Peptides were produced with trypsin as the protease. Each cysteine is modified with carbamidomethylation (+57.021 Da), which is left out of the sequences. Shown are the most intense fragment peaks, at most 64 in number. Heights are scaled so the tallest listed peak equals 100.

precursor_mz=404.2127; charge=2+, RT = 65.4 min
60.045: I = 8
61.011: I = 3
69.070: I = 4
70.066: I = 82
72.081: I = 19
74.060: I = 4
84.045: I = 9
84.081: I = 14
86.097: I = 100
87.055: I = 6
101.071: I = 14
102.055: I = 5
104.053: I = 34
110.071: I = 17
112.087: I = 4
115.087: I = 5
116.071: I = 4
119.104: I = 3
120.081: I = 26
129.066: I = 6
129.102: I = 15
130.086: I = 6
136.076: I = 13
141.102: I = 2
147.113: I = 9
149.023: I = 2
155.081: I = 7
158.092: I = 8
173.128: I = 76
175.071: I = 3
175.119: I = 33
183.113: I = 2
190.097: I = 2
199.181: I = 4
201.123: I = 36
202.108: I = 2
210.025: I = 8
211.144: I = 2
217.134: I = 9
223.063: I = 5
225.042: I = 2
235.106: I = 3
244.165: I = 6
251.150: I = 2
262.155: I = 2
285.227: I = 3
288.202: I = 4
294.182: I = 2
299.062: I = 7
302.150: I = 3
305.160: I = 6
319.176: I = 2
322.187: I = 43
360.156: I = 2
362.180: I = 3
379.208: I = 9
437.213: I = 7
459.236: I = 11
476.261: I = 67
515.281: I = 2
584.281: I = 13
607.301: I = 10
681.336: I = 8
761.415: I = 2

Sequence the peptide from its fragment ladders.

The precursor sits at m/z 404.2127 with charge 2+, so the neutral mass is 806.411 Da.

From the C-terminus, the y series, with water plus one proton (19.018) as its origin:
y1 175.119: +156.101 = R
y2 322.187: +147.068 = F
y3 379.208: +57.021 = G
y4 476.261: +97.053 = P
y5 607.301: +131.040 = M
From the end of the y ladder to the whole peptide (MH+): 200.12 = a gap, perhaps L/I + S, or T + V

These steps get as far as <200.12>MPGFR, leaving the gaps open.

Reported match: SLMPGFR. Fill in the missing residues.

200.12 Da is SL, whose residues add up to 200.116.
Total: 806.411 Da calculated, 806.411 Da from the precursor.

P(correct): 0.99
Labelled peaks:
y1: 175.119
y2: 322.187
y3: 379.208
y4: 476.261
y5: 607.301
b2: 201.123
y1-NH3: 158.092
y2-NH3: 305.160
y3-NH3: 362.180
y4-NH3: 459.236
b2-H2O: 183.113
a1: 60.045
a2: 173.128
internal PG: 155.081
internal PGF: 302.150
imm P: 70.066
imm L/I: 86.097
imm M: 104.053
imm R-NH3: 112.087
imm F: 120.081